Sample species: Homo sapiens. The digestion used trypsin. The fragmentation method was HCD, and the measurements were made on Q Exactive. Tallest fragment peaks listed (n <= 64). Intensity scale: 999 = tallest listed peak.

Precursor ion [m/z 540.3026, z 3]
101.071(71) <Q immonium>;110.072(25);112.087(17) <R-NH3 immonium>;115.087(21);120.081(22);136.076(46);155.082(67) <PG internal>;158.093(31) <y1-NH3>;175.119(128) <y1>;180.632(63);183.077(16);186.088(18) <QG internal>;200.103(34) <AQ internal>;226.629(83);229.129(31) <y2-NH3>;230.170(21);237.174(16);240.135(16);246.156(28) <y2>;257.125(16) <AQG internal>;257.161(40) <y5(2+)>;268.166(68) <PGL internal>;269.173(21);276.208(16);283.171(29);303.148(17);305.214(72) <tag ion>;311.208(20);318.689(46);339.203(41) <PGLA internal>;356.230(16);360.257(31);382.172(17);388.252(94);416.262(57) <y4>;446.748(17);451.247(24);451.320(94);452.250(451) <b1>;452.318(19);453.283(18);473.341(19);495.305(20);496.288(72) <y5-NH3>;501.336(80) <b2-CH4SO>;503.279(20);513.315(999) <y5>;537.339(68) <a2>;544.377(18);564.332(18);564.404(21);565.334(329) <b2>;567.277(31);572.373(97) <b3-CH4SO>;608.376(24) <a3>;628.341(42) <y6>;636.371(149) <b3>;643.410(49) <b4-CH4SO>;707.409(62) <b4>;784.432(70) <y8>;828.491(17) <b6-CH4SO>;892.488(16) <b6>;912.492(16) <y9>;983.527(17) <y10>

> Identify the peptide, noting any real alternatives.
{"(tmtpro)-M(ox)LAAQGVDPGLAR": 0.99}